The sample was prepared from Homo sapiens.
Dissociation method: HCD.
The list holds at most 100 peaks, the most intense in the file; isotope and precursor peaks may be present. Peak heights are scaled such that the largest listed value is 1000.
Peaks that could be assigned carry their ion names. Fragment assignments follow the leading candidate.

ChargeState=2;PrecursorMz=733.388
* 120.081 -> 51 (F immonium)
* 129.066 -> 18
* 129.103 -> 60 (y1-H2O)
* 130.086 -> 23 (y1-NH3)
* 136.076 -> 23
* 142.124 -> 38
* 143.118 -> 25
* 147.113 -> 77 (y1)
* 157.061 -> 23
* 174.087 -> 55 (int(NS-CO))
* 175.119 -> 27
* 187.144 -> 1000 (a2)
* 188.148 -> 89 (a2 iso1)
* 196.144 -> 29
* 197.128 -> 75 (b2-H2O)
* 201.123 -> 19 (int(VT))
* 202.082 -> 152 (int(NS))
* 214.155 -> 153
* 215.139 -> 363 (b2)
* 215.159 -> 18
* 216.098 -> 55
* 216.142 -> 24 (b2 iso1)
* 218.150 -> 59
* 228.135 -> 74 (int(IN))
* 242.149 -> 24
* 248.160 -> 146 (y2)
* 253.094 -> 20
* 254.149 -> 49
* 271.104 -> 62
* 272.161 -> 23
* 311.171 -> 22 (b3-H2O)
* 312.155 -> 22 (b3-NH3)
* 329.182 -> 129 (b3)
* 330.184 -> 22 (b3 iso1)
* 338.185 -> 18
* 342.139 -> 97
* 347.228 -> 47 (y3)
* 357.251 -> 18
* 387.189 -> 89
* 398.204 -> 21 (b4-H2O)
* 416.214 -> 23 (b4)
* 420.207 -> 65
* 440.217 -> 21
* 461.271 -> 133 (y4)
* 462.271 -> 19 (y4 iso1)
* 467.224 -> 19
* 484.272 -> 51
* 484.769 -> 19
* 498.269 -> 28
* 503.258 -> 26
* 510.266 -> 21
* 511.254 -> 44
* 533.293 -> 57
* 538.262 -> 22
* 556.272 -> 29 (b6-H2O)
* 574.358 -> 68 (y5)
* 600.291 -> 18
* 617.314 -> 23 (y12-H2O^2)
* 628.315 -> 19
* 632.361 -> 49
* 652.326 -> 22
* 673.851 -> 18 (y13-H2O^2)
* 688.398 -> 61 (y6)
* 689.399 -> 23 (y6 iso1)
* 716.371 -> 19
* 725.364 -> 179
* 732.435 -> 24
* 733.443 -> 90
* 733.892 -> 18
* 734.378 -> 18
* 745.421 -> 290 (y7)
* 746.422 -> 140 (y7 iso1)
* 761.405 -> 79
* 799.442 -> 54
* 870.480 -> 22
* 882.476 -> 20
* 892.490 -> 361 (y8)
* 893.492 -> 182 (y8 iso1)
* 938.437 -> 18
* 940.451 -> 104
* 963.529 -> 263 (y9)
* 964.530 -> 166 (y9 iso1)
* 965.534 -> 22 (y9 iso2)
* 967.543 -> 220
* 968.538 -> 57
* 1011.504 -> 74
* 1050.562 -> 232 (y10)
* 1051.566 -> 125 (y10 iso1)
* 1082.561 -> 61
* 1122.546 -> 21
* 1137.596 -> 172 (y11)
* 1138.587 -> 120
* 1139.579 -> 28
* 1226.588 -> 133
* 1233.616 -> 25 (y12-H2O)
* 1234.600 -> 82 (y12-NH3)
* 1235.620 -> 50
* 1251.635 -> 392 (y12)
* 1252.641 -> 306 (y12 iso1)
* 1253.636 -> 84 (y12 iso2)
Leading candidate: TINSSAFGNLNVTK
Estimated probability: 99%
Mods: none
Chemical formula: C63H104N18O22
Calculated monoisotopic mass: 1464.7573 Da
Species: Homo sapiens